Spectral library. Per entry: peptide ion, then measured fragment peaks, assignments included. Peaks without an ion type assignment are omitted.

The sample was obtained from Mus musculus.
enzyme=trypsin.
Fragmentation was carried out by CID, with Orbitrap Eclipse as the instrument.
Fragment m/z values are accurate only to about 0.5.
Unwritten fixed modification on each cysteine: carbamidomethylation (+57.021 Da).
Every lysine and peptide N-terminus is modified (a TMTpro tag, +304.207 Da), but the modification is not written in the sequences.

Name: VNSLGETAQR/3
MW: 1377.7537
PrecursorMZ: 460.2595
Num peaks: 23
175.1 4 y1
303.1 30 y2
322.3 14 y6-H2O^2
331.3 11 y6^2
374.2 19 y3
375.2 2 y3+i
404.2 2 b1
475.3 26 y4
476.3 3 y4+i
503.4 25 b7^2
529.7 17 b8-H2O^2
539.0 11 b8^2
587.4 25 b3-H2O
602.9 3 b9^2
604.2 16 y5
605.4 59 b3
606.5 7 b3+i
661.3 100 y6
662.4 23 y6+i
718.4 23 b4
719.5 5 b4+i
775.5 5 b5
904.5 2 b6
Reliability: near certain